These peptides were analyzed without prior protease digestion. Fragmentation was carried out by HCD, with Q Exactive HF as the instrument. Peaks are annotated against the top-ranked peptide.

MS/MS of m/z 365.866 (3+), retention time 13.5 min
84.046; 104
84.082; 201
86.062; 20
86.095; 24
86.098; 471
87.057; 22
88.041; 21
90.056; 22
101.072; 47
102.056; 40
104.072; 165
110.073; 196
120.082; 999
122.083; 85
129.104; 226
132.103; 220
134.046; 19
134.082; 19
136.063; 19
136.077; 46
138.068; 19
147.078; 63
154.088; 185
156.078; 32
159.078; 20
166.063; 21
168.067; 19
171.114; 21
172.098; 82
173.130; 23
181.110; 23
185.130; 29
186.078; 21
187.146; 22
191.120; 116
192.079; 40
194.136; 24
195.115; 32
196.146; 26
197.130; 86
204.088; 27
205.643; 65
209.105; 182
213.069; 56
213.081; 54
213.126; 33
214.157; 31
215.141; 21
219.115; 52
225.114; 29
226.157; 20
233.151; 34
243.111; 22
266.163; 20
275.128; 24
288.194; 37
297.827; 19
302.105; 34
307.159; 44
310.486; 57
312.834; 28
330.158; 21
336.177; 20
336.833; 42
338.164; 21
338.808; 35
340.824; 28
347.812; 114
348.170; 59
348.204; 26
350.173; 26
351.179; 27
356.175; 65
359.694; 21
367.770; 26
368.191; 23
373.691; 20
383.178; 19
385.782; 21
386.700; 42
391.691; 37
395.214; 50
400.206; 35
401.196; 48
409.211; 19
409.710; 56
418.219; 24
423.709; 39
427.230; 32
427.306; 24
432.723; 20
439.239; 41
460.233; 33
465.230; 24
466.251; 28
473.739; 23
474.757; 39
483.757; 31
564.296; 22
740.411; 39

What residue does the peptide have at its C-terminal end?
Leucine or isoleucine (L/I)

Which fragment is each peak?
imm Q-17 84.046, imm K-17 84.082, imm L/I 86.098, imm N 87.057, imm Q 101.072, imm H 110.073, imm F 120.082, y1 132.103, a2 191.120, y2-18 215.141, b2 219.115, y2 233.151, b3-18 338.164, b3 356.175, b6^2 368.191, b7-17^2 423.709, y7^2 439.239, b8-18^2 473.739, y8^2 474.757, y6 740.411

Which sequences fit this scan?
FAHHKNQTL (high, 99%)

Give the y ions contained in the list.
y1, y2, y6, y7 and y8.

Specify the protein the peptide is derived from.
Origin recognition complex subunit 4 (ORC4, O43929), residues 164 to 172.

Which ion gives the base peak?
At m/z 120.082 the ion is imm F, which denotes the immonium ion of phenylalanine.